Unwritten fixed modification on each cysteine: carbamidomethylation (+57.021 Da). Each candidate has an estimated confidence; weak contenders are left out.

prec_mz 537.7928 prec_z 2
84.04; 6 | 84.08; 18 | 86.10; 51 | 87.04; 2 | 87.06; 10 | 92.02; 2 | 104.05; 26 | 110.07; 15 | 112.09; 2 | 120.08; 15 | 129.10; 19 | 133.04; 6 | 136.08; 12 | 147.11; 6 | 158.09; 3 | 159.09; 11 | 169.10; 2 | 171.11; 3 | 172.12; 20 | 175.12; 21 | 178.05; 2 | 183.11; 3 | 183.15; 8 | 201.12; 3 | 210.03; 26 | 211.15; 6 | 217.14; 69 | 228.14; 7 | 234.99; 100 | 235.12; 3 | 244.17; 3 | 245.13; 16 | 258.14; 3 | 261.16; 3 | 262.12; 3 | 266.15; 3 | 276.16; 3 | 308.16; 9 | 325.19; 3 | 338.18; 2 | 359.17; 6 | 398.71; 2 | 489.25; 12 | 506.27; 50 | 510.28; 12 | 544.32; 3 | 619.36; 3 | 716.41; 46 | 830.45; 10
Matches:
1. MLNPLPAYR (99%)
Elemental formula: C49H79N13O12S
Precursor error: +1.7 ppm
Matched intensity: 55%
Backbone bonds with an ion: 6 of 8
Protein: Acetyl-coA carboxylase (BN1205_071180, V4YZX5)
Location: 952-960
Species: Toxoplasma gondii
Measured neutral mass: 1073.571 Da
Residues the ladder does not order: M1-L2, P6-A7
Peak labels: Imm-L/I 86.10; Imm-N 87.06; Imm-M 104.05; Imm-R-NH3 112.09; Imm-Y 136.08; y1-NH3 158.09; int PA 169.10; y1 175.12; int PL-CO 183.15; int PL 211.15; a2 217.14; int LN 228.14; b2 245.13; int LNP 325.19; y2 338.18; b3 359.17; y4-NH3 489.25; y4 506.27; y5 619.36; y6 716.41; y7 830.45

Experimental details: Species sampled: Toxoplasma gondii RH. Conditions of this sample: strain: RH; material: tachyzoites (purified from human foreskin fibroblasts); treatment: biotin 160 µM; time: 18 h; medium: D10 medium on human foreskin fibroblasts; extract: streptavidin pull-down of biotinylated proteins, on-bead trypsin digest. The proteins underwent trypsin digestion. Measured on Q Exactive.